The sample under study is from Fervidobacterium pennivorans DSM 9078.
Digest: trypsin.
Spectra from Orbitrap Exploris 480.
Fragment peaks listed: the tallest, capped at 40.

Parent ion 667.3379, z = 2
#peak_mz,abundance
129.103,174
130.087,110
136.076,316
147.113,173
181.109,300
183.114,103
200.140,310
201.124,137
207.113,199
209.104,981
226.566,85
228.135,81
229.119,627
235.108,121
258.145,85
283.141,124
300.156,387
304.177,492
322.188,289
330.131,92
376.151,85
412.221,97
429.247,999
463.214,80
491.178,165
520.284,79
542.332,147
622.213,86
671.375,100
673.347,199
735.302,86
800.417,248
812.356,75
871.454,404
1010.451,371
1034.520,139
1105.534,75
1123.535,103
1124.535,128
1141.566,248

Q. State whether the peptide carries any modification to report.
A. No, there is none to report.

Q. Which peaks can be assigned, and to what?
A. 429.247 y4 | 229.119 b2 | 871.454 y8 | 300.156 b3 | 136.076 Y immonium | 200.140 y2-H2O | 800.417 y7 | 207.113 AY-CO internal | 129.103 y1-H2O | 147.113 y1 | 542.332 y5 | 1034.520 y9 | 201.124 a2 | 283.141 PNA internal | 235.108 AY internal | 130.087 y1-NH3 | 671.375 y6 | 412.221 y4-NH3 | 330.131 AEE internal

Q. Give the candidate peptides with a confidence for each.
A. LDAYAEEIPNAK
Probability correct: 99%

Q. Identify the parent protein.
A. Carbohydrate ABC transporter membrane protein 2, CUT1 family (Ferpe_0195, H9UA03), residues 408 to 419.

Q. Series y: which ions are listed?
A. y1, y4, y5, y6, y7, y8 and y9.

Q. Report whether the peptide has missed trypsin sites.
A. None.